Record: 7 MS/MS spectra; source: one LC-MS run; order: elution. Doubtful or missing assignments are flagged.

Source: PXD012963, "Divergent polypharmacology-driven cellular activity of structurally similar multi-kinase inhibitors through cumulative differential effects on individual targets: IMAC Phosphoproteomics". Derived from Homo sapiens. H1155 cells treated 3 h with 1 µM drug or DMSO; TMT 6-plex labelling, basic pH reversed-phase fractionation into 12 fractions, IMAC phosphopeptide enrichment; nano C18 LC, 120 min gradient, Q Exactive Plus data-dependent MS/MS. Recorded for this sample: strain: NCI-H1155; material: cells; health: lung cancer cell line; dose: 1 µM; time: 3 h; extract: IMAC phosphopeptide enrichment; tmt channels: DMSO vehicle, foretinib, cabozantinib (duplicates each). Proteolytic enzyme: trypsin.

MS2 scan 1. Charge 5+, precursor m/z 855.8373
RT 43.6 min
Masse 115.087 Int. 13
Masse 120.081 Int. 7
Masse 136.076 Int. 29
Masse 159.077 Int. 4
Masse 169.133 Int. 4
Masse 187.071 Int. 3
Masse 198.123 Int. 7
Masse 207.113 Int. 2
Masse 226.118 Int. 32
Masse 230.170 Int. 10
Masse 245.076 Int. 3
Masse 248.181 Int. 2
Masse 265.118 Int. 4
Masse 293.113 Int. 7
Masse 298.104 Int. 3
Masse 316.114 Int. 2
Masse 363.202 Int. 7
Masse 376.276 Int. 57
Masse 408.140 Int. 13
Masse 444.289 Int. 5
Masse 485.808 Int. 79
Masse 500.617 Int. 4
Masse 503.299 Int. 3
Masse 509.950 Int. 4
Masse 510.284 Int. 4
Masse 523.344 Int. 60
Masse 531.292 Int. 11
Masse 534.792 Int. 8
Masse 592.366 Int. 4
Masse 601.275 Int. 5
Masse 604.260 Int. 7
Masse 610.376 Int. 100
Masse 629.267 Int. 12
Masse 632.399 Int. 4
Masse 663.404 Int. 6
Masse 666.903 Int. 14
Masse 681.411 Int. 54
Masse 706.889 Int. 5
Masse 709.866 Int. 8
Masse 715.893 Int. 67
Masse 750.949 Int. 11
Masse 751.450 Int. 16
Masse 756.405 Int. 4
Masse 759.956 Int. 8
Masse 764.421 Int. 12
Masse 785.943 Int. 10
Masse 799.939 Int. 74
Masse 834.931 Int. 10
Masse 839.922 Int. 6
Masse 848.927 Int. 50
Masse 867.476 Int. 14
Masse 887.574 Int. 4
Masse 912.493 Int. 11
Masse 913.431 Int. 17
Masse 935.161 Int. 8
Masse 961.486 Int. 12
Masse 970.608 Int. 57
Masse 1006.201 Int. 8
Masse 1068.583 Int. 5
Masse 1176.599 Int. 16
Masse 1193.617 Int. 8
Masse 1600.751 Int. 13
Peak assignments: [(376.276, "y1"), (523.344, "y2"), (610.376, "y3"), (681.411, "y4"), (867.476, "y6"), (1176.599, "y19++"), (887.574, "b4"), (444.289, "b4++"), (1068.583, "b5"), (534.792, "b5++"), (848.927, "b11++"), (961.486, "b13++"), (592.366, "y3-H2O"), (663.404, "y4-H2O"), (970.608, "b5-H3PO4"), (485.808, "b5-H3PO4++"), (632.399, "b8-H3PO4++"), (715.893, "b9-H3PO4++"), (764.421, "b10-H3PO4++"), (799.939, "b11-H3PO4++"), (839.922, "b11-H2O++"), (912.493, "b13-H3PO4++"), (159.077, "AS internal"), (187.071, "DA internal"), (198.123, "PQ-CO internal"), (226.118, "PQ internal"), (245.076, "ED internal"), (265.118, "YE-CO internal"), (293.113, "YE internal"), (298.104, "EDA-H2O internal"), (316.114, "EDA internal"), (408.140, "YED internal"), (604.260, "PVYED internal"), (629.267, "PPVS[Phospho]PA internal"), (120.081, "immonium F"), (136.076, "immonium Y"), (230.170, "intact tag")]
Candidate peptides: {"[TMT6plex]-AK[TMT6plex]TQT[Phospho]PPVS[Phospho]PAPQPTEERLPSSPVYEDAASFK[TMT6plex] at M+2": 0.90}
Intensity explained: 81%
Cleavages seen: 9 of 31
Species: Homo sapiens

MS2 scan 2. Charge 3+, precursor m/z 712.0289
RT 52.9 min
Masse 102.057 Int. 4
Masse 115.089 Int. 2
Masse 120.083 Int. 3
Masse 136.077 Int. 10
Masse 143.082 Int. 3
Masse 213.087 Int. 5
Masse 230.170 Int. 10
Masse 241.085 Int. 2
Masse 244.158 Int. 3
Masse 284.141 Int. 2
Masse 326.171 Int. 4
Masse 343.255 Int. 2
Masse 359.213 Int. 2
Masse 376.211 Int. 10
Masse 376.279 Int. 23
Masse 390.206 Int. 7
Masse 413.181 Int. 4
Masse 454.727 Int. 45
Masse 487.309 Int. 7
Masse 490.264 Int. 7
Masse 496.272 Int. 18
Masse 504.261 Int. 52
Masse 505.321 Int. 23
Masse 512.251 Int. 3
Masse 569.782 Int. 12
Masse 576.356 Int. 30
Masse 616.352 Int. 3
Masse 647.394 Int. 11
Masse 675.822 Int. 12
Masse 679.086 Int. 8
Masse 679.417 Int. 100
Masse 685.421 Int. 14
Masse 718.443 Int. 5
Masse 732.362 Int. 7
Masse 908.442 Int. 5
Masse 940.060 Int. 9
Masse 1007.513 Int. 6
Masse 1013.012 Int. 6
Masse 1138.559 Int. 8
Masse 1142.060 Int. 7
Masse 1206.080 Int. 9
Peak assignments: [(376.279, "y1"), (487.309, "b3"), (908.442, "b6"), (1007.513, "b7"), (136.077, "immonium Y"), (230.170, "intact tag")]
Candidate peptides: {"[TMT6plex]-TGVYEEVDEEQYSK[TMT6plex]": 0.45}

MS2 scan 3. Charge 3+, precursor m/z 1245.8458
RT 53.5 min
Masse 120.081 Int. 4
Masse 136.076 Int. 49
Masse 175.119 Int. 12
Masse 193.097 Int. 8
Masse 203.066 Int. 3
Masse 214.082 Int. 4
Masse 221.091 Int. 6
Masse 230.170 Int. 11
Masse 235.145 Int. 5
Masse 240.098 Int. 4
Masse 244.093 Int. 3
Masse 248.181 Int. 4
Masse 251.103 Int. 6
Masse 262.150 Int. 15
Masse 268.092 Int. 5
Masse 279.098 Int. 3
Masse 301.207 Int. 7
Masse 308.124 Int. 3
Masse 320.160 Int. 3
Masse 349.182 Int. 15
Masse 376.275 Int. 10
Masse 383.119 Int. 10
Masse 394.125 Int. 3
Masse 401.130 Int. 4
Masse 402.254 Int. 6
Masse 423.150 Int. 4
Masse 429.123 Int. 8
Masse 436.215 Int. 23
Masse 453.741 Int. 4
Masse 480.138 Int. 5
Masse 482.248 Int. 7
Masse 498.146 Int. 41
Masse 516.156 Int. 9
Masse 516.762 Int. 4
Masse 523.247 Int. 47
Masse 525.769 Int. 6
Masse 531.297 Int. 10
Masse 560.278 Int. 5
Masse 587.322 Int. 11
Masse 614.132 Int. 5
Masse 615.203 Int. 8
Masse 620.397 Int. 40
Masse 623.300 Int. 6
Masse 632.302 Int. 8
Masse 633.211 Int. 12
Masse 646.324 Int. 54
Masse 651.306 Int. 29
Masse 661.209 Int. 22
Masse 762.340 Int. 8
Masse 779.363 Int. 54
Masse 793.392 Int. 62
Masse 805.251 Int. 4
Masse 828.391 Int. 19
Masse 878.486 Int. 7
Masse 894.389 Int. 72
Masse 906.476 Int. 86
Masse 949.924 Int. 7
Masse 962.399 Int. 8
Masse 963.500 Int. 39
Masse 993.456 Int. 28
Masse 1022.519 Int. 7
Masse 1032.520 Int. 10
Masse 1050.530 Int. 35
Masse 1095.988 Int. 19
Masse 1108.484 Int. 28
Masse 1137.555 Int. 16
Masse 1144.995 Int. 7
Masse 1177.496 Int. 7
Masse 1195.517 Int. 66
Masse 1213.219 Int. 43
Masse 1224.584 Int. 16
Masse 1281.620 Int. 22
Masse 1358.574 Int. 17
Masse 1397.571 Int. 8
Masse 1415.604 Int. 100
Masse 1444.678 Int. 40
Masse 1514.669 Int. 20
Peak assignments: [(175.119, "y1"), (262.150, "y2"), (349.182, "y3"), (436.215, "y4"), (523.247, "y5"), (651.306, "y6"), (779.363, "y7"), (894.389, "y8"), (993.456, "y9"), (1108.484, "y10"), (1195.517, "y11"), (1358.574, "y12"), (1415.604, "y13"), (1514.669, "y14"), (301.207, "b1"), (402.254, "b2"), (531.297, "b3"), (646.324, "b4"), (793.392, "b5"), (906.476, "b6"), (963.500, "b7"), (1050.530, "b8"), (1137.555, "b9"), (1224.584, "b10"), (1281.620, "b11"), (1444.678, "b12"), (762.340, "y7-NH3"), (1177.496, "y11-H2O"), (1032.520, "b8-H2O"), (878.486, "a6"), (193.097, "GY-CO internal"), (203.066, "SD internal"), (221.091, "GY internal"), (244.093, "DQ internal"), (251.103, "YS internal"), (279.098, "DY internal"), (308.124, "SGY internal"), (320.160, "YVG internal"), (394.125, "DDY internal"), (423.150, "GYSD internal"), (120.081, "immonium F"), (136.076, "immonium Y"), (230.170, "intact tag")]
Candidate peptides: {"[TMT6plex]-ATEDFLGSSSGYSS[Phospho]EDDYVGYSDVDQQSSSSR at M+1": 0.70, "[TMT6plex]-ATEDFLGSSSGYS[Phospho]SEDDYVGYSDVDQQSSSSR at M+1": 0.25, "[TMT6plex]-ATEDFLGSSSGYSSEDDY[Phospho]VGYSDVDQQSSSSR at M+1": 0.05}
These differ only in where the modification sits.
Species: Homo sapiens

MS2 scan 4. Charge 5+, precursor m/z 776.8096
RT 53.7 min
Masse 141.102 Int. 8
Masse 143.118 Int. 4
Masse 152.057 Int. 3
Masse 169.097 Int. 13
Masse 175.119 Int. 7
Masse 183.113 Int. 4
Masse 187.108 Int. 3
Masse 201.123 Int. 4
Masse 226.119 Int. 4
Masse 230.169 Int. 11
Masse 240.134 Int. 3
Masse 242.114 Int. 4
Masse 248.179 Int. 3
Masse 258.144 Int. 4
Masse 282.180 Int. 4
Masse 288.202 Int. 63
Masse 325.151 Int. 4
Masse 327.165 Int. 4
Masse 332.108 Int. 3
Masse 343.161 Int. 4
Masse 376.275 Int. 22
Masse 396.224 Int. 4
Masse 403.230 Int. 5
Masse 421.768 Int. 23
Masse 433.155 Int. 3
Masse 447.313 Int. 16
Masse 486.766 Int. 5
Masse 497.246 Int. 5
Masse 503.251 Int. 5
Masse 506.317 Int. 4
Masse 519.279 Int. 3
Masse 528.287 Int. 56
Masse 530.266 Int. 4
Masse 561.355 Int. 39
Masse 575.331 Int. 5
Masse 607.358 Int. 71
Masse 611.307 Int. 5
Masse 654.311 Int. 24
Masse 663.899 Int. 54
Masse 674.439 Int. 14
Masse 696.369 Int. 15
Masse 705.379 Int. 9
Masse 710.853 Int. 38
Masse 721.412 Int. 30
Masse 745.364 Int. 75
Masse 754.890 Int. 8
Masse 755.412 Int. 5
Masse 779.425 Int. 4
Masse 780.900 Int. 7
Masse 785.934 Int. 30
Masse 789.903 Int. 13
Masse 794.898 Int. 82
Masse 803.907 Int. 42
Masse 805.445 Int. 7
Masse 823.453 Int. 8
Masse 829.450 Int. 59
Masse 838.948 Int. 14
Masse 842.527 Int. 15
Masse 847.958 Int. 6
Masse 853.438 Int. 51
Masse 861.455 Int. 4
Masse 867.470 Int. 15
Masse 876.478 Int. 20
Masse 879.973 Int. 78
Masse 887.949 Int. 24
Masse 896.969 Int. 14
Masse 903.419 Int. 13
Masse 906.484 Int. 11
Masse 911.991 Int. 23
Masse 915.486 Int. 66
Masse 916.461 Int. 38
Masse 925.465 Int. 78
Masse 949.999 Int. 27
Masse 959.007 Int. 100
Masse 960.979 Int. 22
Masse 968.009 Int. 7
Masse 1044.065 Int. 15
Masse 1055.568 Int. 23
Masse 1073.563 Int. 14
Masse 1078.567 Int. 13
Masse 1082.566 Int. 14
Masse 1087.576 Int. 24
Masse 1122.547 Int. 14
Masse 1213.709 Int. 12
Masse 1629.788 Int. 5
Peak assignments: [(175.119, "y1"), (288.202, "y2"), (403.230, "y3"), (1213.709, "y8"), (607.358, "y8++"), (663.899, "y9++"), (721.412, "y10++"), (785.934, "y11++"), (829.450, "y12++"), (879.973, "y13++"), (915.486, "y14++"), (959.007, "y15++"), (1044.065, "y17++"), (1087.576, "y18++"), (486.766, "b7++"), (654.311, "b10++"), (710.853, "b11++"), (803.907, "b13++"), (853.438, "b14++"), (925.465, "b16++"), (906.484, "y14-H2O++"), (949.999, "y15-H2O++"), (1078.567, "y18-H2O++"), (1055.568, "b8-H3PO4"), (528.287, "b8-H3PO4++"), (705.379, "b12-H3PO4++"), (745.364, "b12-H2O++"), (794.898, "b13-H2O++"), (847.958, "b15-H3PO4++"), (887.949, "b15-H2O++"), (876.478, "b16-H3PO4++"), (916.461, "b16-H2O++"), (169.097, "VS-H2O internal"), (183.113, "LS-H2O internal"), (187.108, "VS internal"), (201.123, "LS internal"), (240.134, "GLS-H2O internal"), (258.144, "GLS internal"), (332.108, "SED internal"), (433.155, "TSED internal"), (230.169, "intact tag")]
Candidate peptides: {"[TMT6plex]-EVSSRPST[Phospho]PGLSVVSGISATSEDIPNK[TMT6plex]IEDLR at M+1": 0.45, "[TMT6plex]-EVS[Phospho]SRPSTPGLSVVSGISATSEDIPNK[TMT6plex]IEDLR at M+1": 0.25, "[TMT6plex]-EVSS[Phospho]RPSTPGLSVVSGISATSEDIPNK[TMT6plex]IEDLR at M+1": 0.15, "[TMT6plex]-EVSSRPS[Phospho]TPGLSVVSGISATSEDIPNK[TMT6plex]IEDLR at M+1": 0.05}
These differ only in where the modification sits.
Species: Homo sapiens

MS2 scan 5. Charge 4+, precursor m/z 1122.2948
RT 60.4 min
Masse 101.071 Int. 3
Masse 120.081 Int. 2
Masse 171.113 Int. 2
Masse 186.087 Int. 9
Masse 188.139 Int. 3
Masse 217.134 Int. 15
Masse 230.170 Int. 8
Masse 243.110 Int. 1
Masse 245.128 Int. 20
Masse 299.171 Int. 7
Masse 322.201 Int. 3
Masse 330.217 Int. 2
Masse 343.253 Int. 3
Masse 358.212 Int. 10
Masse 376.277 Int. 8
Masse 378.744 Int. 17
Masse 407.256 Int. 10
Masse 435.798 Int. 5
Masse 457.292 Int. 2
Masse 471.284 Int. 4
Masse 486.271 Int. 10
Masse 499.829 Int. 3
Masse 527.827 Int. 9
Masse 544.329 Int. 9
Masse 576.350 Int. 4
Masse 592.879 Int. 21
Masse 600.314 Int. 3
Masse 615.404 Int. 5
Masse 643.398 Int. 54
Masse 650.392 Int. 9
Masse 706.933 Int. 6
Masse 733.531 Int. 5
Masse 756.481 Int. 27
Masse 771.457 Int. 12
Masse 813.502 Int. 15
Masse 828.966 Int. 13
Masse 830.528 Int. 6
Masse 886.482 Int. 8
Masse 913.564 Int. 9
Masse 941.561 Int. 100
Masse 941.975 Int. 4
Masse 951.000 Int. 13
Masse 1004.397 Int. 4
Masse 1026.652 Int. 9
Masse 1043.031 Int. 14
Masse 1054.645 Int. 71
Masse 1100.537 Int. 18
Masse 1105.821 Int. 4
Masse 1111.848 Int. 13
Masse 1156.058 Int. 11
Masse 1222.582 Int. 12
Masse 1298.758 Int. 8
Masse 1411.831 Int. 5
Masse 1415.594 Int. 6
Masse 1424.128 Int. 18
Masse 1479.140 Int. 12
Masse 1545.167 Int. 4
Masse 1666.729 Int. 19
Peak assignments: [(376.277, "y1"), (733.531, "y2"), (435.798, "y3++"), (499.829, "y4++"), (592.879, "y6++"), (650.392, "y7++"), (706.933, "y8++"), (771.457, "y9++"), (828.966, "y10++"), (886.482, "y11++"), (951.000, "y12++"), (343.253, "b1"), (457.292, "b3"), (544.329, "b4"), (643.398, "b5"), (756.481, "b6"), (813.502, "b7"), (941.561, "b8"), (1054.645, "b9"), (1298.758, "b11"), (1043.031, "y14-H3PO4++"), (1100.537, "y15-H3PO4++"), (1222.582, "y17-H3PO4++"), (1424.128, "y20-H3PO4++"), (615.404, "a5"), (913.564, "a8"), (1026.652, "a9"), (171.113, "LG internal"), (186.087, "GQ internal"), (217.134, "PF-CO internal"), (243.110, "QN internal"), (245.128, "PF internal"), (299.171, "LGQ internal"), (358.212, "IPF internal"), (486.271, "QIPF internal"), (600.314, "PFLQN internal"), (101.071, "immonium Q"), (120.081, "immonium F"), (230.170, "intact tag")]
Candidate peptides: {"[TMT6plex]-LGGSVLGQIPFLQNC[Carbamidomethyl]EDEDS[Phospho]DEDDELDSVQHK[TMT6plex]K[TMT6plex] at M+2": 0.98}
Intensity explained: 80%
Cleavages seen: 20 of 32
Species: Homo sapiens

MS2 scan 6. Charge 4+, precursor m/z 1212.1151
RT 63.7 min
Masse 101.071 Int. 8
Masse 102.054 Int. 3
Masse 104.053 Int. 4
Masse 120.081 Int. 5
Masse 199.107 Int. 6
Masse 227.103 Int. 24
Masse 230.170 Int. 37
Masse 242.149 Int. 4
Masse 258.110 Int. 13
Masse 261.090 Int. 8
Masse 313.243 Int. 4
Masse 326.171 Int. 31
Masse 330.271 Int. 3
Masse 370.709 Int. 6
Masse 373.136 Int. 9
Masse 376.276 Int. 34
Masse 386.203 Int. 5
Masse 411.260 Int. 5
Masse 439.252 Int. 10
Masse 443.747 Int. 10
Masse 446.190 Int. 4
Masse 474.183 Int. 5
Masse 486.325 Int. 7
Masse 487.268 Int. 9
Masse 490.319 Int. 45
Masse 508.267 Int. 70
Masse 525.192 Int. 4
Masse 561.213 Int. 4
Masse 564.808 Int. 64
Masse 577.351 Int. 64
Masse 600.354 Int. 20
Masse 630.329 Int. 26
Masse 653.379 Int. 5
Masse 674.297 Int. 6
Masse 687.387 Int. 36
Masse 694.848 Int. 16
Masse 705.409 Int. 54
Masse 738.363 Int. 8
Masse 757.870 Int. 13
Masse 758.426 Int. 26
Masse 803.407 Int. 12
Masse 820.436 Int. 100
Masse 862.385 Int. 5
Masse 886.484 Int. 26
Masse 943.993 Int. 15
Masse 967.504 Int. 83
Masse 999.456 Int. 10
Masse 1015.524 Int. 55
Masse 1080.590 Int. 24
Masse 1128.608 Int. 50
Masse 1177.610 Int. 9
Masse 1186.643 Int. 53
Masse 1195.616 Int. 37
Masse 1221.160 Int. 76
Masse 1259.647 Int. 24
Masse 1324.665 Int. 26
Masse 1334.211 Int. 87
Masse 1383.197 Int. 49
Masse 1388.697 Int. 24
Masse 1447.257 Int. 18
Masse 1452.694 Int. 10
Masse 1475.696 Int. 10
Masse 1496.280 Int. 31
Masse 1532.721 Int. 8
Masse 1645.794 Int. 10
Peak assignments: [(376.276, "y1"), (490.319, "y2"), (577.351, "y3"), (705.409, "y4"), (820.436, "y5"), (967.504, "y6"), (1080.590, "y7"), (1195.616, "y8"), (1324.665, "y9"), (487.268, "b2"), (600.354, "b3"), (687.387, "b4"), (758.426, "b5"), (886.484, "b6"), (1015.524, "b7"), (1128.608, "b8"), (1259.647, "b9"), (1388.697, "b10"), (1186.643, "b17++"), (1383.197, "b20++"), (803.407, "y5-NH3"), (1177.610, "y8-H2O"), (1221.160, "b18-H3PO4++"), (1334.211, "b20-H3PO4++"), (1447.257, "b22-H3PO4++"), (199.107, "PE-CO internal"), (227.103, "PE internal"), (242.149, "QL internal"), (258.110, "QE internal"), (261.090, "ME internal"), (326.171, "PEV internal"), (373.136, "QED internal"), (386.203, "SGLQ internal"), (439.252, "PEVL internal"), (446.190, "STQE internal"), (474.183, "TQED internal"), (486.325, "QK[TMT6plex] internal"), (101.071, "immonium Q"), (102.054, "immonium E"), (104.053, "immonium M"), (120.081, "immonium F"), (230.170, "intact tag")]
Candidate peptides: {"[TMT6plex]-EQLSAQELMESGLQIQK[TMT6plex]S[Phospho]PEPEVLSTQEDLFDQSNK[TMT6plex] at M+2": 0.95}
Intensity explained: 78%
Cleavages seen: 20 of 35
Species: Homo sapiens

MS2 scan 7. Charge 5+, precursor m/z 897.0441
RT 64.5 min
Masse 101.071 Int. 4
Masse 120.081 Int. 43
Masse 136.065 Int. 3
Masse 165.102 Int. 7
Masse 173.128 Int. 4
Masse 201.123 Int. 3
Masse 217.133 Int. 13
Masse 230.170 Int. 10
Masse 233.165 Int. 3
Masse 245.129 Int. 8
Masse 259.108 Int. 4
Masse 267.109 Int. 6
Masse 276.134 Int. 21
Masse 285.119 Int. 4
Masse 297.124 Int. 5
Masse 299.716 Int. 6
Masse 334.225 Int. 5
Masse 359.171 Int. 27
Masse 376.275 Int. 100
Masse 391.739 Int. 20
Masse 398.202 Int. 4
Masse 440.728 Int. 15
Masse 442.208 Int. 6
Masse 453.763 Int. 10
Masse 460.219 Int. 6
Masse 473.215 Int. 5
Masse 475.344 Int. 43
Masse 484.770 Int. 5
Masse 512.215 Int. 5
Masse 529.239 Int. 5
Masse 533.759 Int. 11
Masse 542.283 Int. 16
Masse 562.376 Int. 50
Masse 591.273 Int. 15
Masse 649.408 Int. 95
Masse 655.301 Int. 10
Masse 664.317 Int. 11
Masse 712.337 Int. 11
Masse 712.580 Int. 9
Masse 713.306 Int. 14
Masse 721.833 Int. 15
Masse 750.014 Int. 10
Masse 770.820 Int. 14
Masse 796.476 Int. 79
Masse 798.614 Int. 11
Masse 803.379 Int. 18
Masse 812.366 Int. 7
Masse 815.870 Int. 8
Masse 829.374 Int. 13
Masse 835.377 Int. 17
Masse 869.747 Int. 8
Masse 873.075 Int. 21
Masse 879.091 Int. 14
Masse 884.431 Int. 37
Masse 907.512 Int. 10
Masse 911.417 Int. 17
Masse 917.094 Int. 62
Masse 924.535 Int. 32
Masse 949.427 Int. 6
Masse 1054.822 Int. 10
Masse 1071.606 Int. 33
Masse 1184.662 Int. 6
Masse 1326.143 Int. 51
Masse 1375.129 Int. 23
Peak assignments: [(376.275, "y1"), (475.344, "y2"), (562.376, "y3"), (649.408, "y4"), (796.476, "y5"), (924.535, "y6"), (1071.606, "y7"), (299.716, "b3++"), (440.728, "b5++"), (533.759, "b7++"), (591.273, "b8++"), (713.306, "b10++"), (770.820, "b11++"), (812.366, "b17+++"), (1375.129, "b20++"), (917.094, "b20+++"), (907.512, "y6-NH3"), (453.763, "y6-H2O++"), (334.225, "b4-H3PO4++"), (391.739, "b5-H3PO4++"), (484.770, "b7-H3PO4++"), (542.283, "b8-H3PO4++"), (664.317, "b10-H3PO4++"), (721.833, "b11-H3PO4++"), (1326.143, "b20-H3PO4++"), (173.128, "SI-CO internal"), (201.123, "SI internal"), (217.133, "PF-CO internal"), (245.129, "PF internal"), (276.134, "FQ internal"), (359.171, "NPF internal"), (460.219, "PFNT internal"), (473.215, "NPFN internal"), (101.071, "immonium Q"), (120.081, "immonium F"), (230.170, "intact tag")]
Candidate peptides: {"[TMT6plex]-RIVS[Phospho]DGEDEDDSFK[TMT6plex]DTSSINPFNTSLFQFSSVK[TMT6plex] at M+2": 0.95}
Intensity explained: 76%
Cleavages seen: 15 of 32
Species: Homo sapiens